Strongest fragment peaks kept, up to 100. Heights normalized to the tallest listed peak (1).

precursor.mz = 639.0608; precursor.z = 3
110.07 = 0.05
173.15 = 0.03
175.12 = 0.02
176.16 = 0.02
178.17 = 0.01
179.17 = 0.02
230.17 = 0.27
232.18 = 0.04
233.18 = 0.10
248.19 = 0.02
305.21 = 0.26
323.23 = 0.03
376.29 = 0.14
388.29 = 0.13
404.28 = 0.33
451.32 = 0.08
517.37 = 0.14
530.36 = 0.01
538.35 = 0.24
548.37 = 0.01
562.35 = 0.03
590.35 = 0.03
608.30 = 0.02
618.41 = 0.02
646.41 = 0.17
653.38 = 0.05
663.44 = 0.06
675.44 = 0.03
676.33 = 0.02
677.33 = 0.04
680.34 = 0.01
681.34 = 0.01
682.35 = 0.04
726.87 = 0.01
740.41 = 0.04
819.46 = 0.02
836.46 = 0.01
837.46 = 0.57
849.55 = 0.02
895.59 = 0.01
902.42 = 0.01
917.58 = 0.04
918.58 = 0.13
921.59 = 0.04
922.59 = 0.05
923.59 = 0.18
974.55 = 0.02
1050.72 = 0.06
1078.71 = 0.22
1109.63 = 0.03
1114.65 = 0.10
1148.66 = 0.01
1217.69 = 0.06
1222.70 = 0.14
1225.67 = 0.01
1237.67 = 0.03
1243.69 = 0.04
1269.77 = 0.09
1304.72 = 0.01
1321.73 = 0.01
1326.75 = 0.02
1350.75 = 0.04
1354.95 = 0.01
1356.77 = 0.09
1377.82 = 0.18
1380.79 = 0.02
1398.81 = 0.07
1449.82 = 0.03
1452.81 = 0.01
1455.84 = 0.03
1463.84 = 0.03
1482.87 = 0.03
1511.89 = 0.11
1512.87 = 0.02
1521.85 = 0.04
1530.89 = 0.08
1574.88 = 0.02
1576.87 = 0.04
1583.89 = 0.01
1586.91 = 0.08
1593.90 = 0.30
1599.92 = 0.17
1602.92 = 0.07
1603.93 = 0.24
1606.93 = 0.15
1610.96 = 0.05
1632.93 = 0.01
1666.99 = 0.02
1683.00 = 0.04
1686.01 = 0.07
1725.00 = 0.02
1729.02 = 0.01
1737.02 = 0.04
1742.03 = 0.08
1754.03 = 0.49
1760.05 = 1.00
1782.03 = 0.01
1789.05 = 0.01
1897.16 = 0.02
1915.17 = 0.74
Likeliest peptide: [+304.2071]-VIEK[+304.2071]PSDSK[+304.2071]
Probability: 99%
Elemental formula: C67[13C]21H150N14[15N]6O25
Precursor error: -0.1 ppm
Intensity explained: 40%
Bond coverage: 8 of 8
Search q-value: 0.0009
Neutral mass: 1914.161 Da
Residues the ladder does not order: none
Peak annotations: 1915.17 [p], 837.46 [y5], 404.28 [b1], 305.21 [whole tag], 538.35 [y2], 1078.71 [b4], 1377.82 [b7], 646.41 [b3], 517.37 [b2], 376.29 [a1], 1511.89 [y8], 1269.77 [y6], 451.32 [y1], 1398.81 [y7], 1050.72 [a4], 653.38 [y3], 740.41 [y4], 675.44 [int(IEK[+304.2071])], 819.46 [y5-H2O], 1380.79 [y7-H2O], 618.41 [a3]

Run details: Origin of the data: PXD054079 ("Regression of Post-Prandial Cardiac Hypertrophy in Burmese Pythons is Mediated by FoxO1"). Species: Python bivittatus. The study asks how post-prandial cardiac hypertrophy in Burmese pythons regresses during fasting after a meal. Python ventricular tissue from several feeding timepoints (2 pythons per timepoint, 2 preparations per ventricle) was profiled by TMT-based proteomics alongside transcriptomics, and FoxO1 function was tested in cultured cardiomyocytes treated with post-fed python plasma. The sample: material: heart ventricle tissue; mixed: pooled feeding timepoints (TMT multiplex). Enzyme used for proteolysis: trypsin. Measurements were performed with Q Exactive HF-X as the instrument. Charge deconvolution was applied to those fragments whose charge was readable.